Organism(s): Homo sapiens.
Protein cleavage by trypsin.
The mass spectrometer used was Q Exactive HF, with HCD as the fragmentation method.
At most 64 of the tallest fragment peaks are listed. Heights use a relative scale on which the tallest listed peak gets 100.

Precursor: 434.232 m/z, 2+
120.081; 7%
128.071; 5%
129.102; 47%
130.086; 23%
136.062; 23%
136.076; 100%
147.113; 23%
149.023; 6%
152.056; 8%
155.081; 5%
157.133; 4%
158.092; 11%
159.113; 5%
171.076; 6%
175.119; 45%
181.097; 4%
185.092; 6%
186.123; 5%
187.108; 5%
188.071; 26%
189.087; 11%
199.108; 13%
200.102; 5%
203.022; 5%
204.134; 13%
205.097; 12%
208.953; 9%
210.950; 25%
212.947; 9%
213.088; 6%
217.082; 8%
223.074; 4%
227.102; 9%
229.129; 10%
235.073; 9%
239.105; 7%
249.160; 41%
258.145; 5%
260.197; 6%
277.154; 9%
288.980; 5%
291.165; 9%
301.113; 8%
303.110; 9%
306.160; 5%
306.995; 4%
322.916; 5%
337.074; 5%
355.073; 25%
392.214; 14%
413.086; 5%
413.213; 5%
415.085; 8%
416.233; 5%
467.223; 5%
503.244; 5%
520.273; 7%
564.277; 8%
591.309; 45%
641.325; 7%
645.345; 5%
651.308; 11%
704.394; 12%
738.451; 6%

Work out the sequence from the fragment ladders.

The precursor, m/z 434.232 with charge state 2+, has neutral mass 866.449 Da.

The y-ion series, read from the C-terminus, with a start of 19.018 (water plus a proton):
y1 147.113: +128.095 = K
y2 204.134: +57.021 = G
y3 291.165: +87.031 = S
y4 392.214: +101.049 = T
y5 520.273: +128.059 = Q
y6 591.309: +71.036 = A
y7 704.394: +113.085 = L/I
From the end of the y ladder to the whole peptide (MH+): 163.06 = Y

Peptide match YLAQTSGK; calc. mass 866.450 Da. The mass differences alone cannot distinguish L from I.

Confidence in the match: high, 99%
Identified fragments:
y1-H2O+	129.102
y1-NH3+	130.086
imm(Y)	136.076
y1+	147.113
y2-H2O+	186.123
y2-NH3+	187.108
y2+	204.134
a2+	249.160
b2+	277.154
y3+	291.165
y4+	392.214
y5-NH3+	503.244
y5+	520.273
y6+	591.309
y7+	704.394